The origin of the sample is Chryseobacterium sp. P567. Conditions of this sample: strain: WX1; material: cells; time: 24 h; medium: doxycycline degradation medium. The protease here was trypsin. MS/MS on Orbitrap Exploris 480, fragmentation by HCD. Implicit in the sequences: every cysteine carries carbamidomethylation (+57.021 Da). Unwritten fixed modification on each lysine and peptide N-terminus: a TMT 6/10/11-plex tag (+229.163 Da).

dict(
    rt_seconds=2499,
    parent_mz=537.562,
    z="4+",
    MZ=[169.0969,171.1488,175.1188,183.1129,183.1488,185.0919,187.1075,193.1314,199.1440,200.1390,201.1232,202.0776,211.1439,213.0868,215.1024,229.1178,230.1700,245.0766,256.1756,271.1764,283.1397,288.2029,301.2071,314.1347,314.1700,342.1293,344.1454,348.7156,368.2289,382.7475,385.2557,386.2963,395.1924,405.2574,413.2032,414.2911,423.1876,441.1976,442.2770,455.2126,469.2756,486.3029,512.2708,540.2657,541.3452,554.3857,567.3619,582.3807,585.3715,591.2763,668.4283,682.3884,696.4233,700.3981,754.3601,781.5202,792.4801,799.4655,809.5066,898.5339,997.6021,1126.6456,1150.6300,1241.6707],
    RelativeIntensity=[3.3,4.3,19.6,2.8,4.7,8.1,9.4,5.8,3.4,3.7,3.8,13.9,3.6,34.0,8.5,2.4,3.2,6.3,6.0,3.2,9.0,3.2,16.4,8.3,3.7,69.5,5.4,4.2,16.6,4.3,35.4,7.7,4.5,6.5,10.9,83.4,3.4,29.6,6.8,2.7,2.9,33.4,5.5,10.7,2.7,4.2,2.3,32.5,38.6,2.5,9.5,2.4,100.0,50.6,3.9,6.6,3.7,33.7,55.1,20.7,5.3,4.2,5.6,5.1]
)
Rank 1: AIPANLPDEVVVDVTPLR (0.99)
PTMs: only the fixed ones; Bond coverage: 16 of 17; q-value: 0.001; Precursor neutral mass: 2146.219 Da
Peak labels: PA internal 169.0969; VV-CO internal 171.1488; y1 175.1188; VT-H2O internal 183.1129; IP-CO internal 183.1488; PD-CO internal 185.0919; VD-CO internal 187.1075; y3++ 193.1314; VV internal 199.1440; VT internal 201.1232; IP internal 211.1439; PD internal 213.0868; VD internal 215.1024; EV internal 229.1178; whole tag 230.1700; DE internal 245.0766; y2-NH3 271.1764; PAN internal 283.1397; y2 288.2029; b1 301.2071; VVD internal 314.1700; PDE internal 342.1293; DEV internal 344.1454; y3-NH3 368.2289; y3 385.2557; a2 386.2963; DVTP internal 413.2032; b2 414.2911; PDEV internal 441.1976; LPDE internal 455.2126; y4-NH3 469.2756; y4 486.3029; PDEVV internal 540.2657; a4 554.3857; y5-H2O 567.3619; b4 582.3807; y5 585.3715; a5 668.4283; y6-H2O 682.3884; b5 696.4233; y6 700.3981; b6-NH3 792.4801; y7 799.4655; b6 809.5066; y8 898.5339; y9 997.6021; y10 1126.6456; b9 1150.6300; y11 1241.6707